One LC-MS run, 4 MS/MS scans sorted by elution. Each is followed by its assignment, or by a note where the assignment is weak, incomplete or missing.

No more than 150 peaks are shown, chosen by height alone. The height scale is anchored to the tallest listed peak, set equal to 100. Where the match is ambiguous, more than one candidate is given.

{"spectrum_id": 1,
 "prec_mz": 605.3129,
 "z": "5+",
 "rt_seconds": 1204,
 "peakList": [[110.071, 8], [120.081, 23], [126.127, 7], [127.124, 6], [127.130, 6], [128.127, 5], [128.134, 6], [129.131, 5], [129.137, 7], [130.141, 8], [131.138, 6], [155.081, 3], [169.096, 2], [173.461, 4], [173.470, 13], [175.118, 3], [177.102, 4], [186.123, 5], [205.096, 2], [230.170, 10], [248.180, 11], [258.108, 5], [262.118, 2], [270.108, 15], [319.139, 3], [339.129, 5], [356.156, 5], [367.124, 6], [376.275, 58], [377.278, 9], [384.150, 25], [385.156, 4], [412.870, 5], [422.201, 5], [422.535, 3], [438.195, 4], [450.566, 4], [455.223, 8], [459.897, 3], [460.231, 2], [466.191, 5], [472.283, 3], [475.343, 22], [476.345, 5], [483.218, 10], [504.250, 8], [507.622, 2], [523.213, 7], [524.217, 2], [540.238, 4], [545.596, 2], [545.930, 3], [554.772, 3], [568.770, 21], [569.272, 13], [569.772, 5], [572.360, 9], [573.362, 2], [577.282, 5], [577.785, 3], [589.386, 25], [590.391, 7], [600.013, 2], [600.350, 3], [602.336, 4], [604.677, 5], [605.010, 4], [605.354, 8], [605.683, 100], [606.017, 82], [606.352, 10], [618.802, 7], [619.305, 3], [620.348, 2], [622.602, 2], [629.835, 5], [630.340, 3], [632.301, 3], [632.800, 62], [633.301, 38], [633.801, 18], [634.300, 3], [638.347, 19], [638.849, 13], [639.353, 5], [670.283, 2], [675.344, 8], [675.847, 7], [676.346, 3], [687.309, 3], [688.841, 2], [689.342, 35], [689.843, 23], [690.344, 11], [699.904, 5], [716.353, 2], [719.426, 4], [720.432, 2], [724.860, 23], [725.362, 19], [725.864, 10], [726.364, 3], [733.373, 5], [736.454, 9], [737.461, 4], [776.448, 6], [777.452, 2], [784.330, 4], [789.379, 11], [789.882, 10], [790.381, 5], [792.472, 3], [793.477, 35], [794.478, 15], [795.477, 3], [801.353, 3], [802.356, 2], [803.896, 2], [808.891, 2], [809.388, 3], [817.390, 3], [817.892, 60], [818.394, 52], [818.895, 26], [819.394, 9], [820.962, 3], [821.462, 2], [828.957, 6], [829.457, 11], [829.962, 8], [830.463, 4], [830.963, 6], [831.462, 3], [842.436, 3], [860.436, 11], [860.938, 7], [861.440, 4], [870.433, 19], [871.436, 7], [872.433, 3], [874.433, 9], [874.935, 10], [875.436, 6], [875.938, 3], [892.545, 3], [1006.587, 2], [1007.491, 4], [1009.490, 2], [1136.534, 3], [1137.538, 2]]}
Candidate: [+229.1629]-SVE[+57.0215]MHHEQLAEGLPGDNVGFNVK[+229.1629] (70%)
Annotated peaks: y1 376.275, y2 475.343, y3 589.386, y4 736.454, y5 793.477, y6 892.545, y7 1006.587, y10(2+) 638.347, b3 602.336, b4 733.373, b5 870.433, b6 1007.491, b6(2+) 504.250, b7 1136.534, b7(2+) 568.770, b8(2+) 632.800, b8(3+) 422.201, b9(2+) 689.342, b9(3+) 459.897, b10(2+) 724.860, b11(2+) 789.379, b12(2+) 817.892, b12(3+) 545.596, b13(2+) 874.433, y3-17 572.360, y4-17 719.426, y5-17 776.448, y10-17(2+) 629.835, b10-17(2+) 716.353, b12-18(2+) 808.891, a5 842.436, internal PG 155.081, internal GF-28 177.102, internal GF 205.096, internal EQ 258.108, internal FN 262.118, internal PGD 270.108, internal GFN 319.139, internal PGDN 384.150, internal PGDNV 483.218, internal PGDNVG 540.238, imm H 110.071, imm F 120.081, cleaved tag 230.170, reporter ion 126.127, reporter ion 127.124, reporter ion 127.130, reporter ion 128.127, reporter ion 128.134, reporter ion 129.131, reporter ion 129.137, reporter ion 130.141, reporter ion 131.138, y1 iso1 377.278, internal PGDN iso1 385.156, b8(3+) iso1 422.535, b9(3+) iso1 460.231, y2 iso1 476.345, b12(3+) iso1 545.930, b7(2+) iso1 569.272, b7(2+) iso2 569.772, y3-17 iso1 573.362, y3 iso1 590.391, y10-17(2+) iso1 630.340, b8(2+) iso1 633.301, b8(2+) iso2 633.801, b8(2+) iso3 634.300, y10(2+) iso1 638.849, y10(2+) iso2 639.353, b9(2+) iso1 689.843, b9(2+) iso2 690.344, y4-17 iso1 720.432, b10(2+) iso1 725.362, b10(2+) iso2 725.864, b10(2+) iso3 726.364, y4 iso1 737.461, y5-17 iso1 777.452, b11(2+) iso1 789.882, b11(2+) iso2 790.381, y5 iso1 794.478, y5 iso2 795.477, b12-18(2+) iso1 809.388, b12(2+) iso1 818.394, b12(2+) iso2 818.895, b12(2+) iso3 819.394, b5 iso1 871.436, b5 iso2 872.433, b13(2+) iso1 874.935, b13(2+) iso2 875.436, b13(2+) iso3 875.938, b7 iso1 1137.538

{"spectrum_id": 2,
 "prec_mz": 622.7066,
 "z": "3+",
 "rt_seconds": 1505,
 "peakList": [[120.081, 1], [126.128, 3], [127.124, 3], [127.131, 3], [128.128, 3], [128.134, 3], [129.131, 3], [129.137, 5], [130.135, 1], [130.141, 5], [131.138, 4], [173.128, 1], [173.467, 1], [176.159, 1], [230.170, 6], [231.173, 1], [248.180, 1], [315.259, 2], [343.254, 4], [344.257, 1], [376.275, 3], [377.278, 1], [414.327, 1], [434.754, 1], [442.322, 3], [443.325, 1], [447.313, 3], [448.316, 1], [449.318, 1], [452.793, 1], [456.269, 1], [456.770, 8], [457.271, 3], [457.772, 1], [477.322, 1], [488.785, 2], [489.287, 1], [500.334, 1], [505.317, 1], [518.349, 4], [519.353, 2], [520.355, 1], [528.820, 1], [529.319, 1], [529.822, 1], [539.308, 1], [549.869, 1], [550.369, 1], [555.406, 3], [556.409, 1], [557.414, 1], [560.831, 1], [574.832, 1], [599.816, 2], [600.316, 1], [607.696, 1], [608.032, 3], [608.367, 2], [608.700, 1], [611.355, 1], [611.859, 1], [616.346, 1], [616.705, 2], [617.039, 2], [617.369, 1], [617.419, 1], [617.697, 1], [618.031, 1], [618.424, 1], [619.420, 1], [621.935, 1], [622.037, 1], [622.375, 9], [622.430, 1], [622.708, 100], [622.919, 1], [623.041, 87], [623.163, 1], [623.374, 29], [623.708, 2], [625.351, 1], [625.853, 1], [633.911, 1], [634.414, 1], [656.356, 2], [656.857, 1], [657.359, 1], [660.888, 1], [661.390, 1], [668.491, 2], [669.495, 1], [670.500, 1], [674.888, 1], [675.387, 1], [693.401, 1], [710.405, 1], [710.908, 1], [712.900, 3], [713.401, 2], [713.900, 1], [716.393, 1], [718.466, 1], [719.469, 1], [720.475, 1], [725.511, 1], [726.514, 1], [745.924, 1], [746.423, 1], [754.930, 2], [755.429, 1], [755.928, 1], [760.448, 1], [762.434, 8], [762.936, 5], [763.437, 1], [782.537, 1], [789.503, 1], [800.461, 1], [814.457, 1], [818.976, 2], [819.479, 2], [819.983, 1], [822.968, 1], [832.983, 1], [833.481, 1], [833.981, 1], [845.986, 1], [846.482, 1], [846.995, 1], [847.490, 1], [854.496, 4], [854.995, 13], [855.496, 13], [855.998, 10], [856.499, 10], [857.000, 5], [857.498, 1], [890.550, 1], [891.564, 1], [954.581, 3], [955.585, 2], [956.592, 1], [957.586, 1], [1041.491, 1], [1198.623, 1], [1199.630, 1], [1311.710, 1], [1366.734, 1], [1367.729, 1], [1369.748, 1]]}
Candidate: [+229.1629]-IVIIGGGDTATVAAK[+229.1629], carrying a sodium ion in place of a proton (+21.982 Da) at an undetermined site (90%)
Annotated peaks: y1 376.275, y2 447.313, y3 518.349, y4 617.419, y5 718.466, y6 789.503, y7 890.550, y11 1198.623, y11(2+) 599.816, y12 1311.710, y12(2+) 656.356, y13(2+) 712.900, y14(2+) 762.434, b1 343.254, b2 442.322, b3 555.406, b4 668.491, b5 725.511, b6 782.537, a1 315.259, a2 414.327, prec-18(3+) 616.705, prec(3+) 622.708, cleaved tag 230.170, reporter ion 126.128, reporter ion 127.124, reporter ion 127.131, reporter ion 128.128, reporter ion 128.134, reporter ion 129.131, reporter ion 129.137, reporter ion 130.135, reporter ion 130.141, reporter ion 131.138, cleaved tag iso1 231.173, b1 iso1 344.257, y1 iso1 377.278, b2 iso1 443.325, y2 iso1 448.316, y2 iso2 449.318, y3 iso1 519.353, y3 iso2 520.355, b3 iso1 556.409, b3 iso2 557.414, y11(2+) iso1 600.316, prec-18(3+) iso1 617.039, prec-18(3+) iso2 617.369, y4 iso1 618.424, prec(3+) iso1 623.041, prec(3+) iso2 623.374, prec(3+) iso3 623.708, y12(2+) iso1 656.857, y12(2+) iso2 657.359, b4 iso1 669.495, b4 iso2 670.500, y13(2+) iso1 713.401, y13(2+) iso2 713.900, y5 iso1 719.469, y5 iso2 720.475, b5 iso1 726.514, y14(2+) iso1 762.936, y14(2+) iso2 763.437, y11 iso1 1199.630

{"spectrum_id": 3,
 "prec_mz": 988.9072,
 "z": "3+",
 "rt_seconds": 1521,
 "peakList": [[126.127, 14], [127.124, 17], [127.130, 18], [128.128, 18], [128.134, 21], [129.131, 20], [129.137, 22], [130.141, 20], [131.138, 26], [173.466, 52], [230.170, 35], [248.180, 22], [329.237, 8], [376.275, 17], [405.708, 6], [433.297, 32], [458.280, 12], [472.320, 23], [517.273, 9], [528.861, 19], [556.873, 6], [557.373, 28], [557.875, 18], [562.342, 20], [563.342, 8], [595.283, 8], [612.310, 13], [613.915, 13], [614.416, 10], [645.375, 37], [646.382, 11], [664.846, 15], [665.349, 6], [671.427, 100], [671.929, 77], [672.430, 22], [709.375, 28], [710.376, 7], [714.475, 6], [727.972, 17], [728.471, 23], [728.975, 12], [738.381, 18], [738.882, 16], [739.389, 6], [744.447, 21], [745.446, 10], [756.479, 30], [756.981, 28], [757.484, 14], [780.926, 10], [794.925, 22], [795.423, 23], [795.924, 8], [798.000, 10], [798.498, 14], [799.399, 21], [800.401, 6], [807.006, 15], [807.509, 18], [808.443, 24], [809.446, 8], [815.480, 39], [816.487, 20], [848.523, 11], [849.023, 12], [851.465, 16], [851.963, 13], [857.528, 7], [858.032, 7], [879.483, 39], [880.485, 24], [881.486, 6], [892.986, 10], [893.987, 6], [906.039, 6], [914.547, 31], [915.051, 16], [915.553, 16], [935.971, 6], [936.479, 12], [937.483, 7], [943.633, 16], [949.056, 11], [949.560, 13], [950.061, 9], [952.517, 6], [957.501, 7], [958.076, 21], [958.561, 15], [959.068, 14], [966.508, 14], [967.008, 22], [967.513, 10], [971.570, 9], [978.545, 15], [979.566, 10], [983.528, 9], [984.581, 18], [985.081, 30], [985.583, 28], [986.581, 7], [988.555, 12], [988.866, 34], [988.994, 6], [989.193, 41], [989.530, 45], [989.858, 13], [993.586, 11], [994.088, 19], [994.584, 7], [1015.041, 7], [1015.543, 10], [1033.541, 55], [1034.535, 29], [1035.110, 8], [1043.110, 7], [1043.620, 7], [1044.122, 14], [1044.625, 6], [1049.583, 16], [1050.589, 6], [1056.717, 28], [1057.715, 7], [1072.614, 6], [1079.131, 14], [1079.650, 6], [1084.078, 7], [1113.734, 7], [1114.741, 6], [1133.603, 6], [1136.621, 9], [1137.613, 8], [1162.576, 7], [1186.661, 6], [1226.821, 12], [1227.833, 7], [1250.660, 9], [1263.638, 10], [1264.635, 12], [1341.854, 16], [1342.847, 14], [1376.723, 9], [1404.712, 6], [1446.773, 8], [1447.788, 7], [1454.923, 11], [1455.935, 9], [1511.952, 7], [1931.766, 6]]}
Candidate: [+229.1629]-VK[+229.1629]GTVIGIDLGTTNSAVAVM[+15.9949]EGK[+229.1629] isolated at M+1 (99%)
Annotated peaks: y1 376.275, y2 433.297, y3 562.342, y4 709.375, y5 808.443, y6 879.483, y7 978.545, y8 1049.583, y9 1136.621, y10 1250.660, b1 329.237, b5 943.633, b5(2+) 472.320, b6 1056.717, b6(2+) 528.861, b7 1113.734, b7(2+) 557.373, b8 1226.821, b8(2+) 613.915, b9 1341.854, b9(2+) 671.427, b10 1454.923, b10(2+) 727.972, b11 1511.952, b11(2+) 756.479, b12(2+) 807.006, b13(2+) 857.528, b14(2+) 914.547, b16(2+) 993.586, b17(2+) 1043.110, y4-64 645.375, y5-64 744.447, y6-64 815.480, y8-64 985.583, y9-64 1072.614, y10-64 1186.661, b12-18(2+) 798.000, b12-17(2+) 798.498, b13-18(2+) 848.523, b14-17(2+) 906.039, b15-18(2+) 949.056, b16-18(2+) 984.581, b16-17(2+) 985.081, cleaved tag 230.170, reporter ion 126.127, reporter ion 127.124, reporter ion 127.130, reporter ion 128.128, reporter ion 128.134, reporter ion 129.131, reporter ion 129.137, reporter ion 130.141, reporter ion 131.138, b7(2+) iso1 557.875, y3 iso1 563.342, b8(2+) iso1 614.416, y4-64 iso1 646.382, b9(2+) iso1 671.929, b9(2+) iso2 672.430, y4 iso1 710.376, b10(2+) iso1 728.471, b10(2+) iso2 728.975, y5-64 iso1 745.446, b11(2+) iso1 756.981, b11(2+) iso2 757.484, b12(2+) iso1 807.509, y5 iso1 809.446, y6-64 iso1 816.487, b13-18(2+) iso1 849.023, b13(2+) iso1 858.032, y6 iso1 880.485, y6 iso2 881.486, b14(2+) iso1 915.051, b14(2+) iso2 915.553, b15-18(2+) iso1 949.560, b15-18(2+) iso2 950.061, y8-64 iso1 986.581, b16(2+) iso1 994.088, b16(2+) iso2 994.584, b17(2+) iso1 1043.620, b17(2+) iso2 1044.122, b17(2+) iso3 1044.625, y8 iso1 1050.589, b6 iso1 1057.715, b7 iso1 1114.741, b8 iso1 1227.833, b9 iso1 1342.847, b10 iso1 1455.935

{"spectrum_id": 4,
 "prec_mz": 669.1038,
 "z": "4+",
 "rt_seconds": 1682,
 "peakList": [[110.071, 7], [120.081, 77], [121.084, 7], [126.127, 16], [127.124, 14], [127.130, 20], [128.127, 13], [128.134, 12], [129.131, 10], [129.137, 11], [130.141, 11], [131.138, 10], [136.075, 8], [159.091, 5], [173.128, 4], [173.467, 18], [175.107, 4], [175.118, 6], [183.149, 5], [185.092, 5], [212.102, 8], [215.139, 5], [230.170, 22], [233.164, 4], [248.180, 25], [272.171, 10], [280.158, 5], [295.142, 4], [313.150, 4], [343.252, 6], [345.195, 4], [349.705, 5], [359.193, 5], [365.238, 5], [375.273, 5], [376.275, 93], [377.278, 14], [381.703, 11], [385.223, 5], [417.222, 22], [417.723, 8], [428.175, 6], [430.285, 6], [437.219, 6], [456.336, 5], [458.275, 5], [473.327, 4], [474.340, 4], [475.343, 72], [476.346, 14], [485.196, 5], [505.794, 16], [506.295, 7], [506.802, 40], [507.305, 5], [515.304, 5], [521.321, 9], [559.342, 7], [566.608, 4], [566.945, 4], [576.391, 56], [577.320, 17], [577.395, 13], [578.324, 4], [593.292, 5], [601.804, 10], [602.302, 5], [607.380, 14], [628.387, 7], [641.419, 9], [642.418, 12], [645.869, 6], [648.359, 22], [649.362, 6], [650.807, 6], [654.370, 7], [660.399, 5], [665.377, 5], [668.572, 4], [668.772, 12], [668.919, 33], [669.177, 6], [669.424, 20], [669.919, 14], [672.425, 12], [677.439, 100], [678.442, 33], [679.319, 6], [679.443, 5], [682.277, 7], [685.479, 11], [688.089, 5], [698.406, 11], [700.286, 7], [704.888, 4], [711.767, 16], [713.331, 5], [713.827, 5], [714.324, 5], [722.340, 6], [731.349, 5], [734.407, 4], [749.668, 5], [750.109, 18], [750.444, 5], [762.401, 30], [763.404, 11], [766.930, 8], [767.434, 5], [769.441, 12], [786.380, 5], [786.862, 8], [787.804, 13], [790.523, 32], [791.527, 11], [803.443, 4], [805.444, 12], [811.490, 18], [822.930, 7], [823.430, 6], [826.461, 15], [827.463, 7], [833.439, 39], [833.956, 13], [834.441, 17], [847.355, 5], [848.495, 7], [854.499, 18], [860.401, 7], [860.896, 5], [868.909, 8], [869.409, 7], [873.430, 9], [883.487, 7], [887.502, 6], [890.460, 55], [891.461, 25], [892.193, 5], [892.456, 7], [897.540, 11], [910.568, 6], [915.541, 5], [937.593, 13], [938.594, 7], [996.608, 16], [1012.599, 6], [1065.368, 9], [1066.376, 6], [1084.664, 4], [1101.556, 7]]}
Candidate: [+229.1629]-LSM[+15.9949]ANAGPNTN[+0.9840]GSQFFITTVK[+229.1629] (85%)
Annotated peaks: y1 376.275, y2 475.343, y3 576.391, y4 677.439, y5 790.523, y6 937.593, y7 1084.664, b1 343.252, b2 430.285, b3 577.320, b4 648.359, b5 762.401, b6 833.439, b7 890.460, b9 1101.556, b5-64 698.406, b6-64 769.441, b7-64 826.461, b7-17 873.430, a5 734.407, a6 805.444, internal PN 212.102, internal IT 215.139, internal FF 295.142, internal PNT 313.150, internal PNTN[+0.9840] 428.175, internal PNTN[+0.9840]G 485.196, imm F 120.081, cleaved tag 230.170, reporter ion 126.127, reporter ion 127.124, reporter ion 127.130, reporter ion 128.127, reporter ion 128.134, reporter ion 129.131, reporter ion 129.137, reporter ion 130.141, reporter ion 131.138, imm F iso1 121.084, y1 iso1 377.278, y2 iso1 476.346, y3 iso1 577.395, b3 iso1 578.324, b4 iso1 649.362, y4 iso1 678.442, y4 iso2 679.443, b5 iso1 763.404, y5 iso1 791.527, b7-64 iso1 827.463, b6 iso1 834.441, b7 iso1 891.461, y6 iso1 938.594

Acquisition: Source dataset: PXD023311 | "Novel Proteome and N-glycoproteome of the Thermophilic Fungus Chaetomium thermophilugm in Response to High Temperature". Sample from Thermochaetoides thermophila. Sample conditions: strain: CGMCC 3.17990; material: mycelium; medium: CCM medium; time: 3 days growth; temperature: 30, 50 and 55 °C mixed in one TMT set; fraction: 15. Peptides were generated by digestion with trypsin. The measurements used Q Exactive Plus as the mass spectrometer and HCD for fragmentation.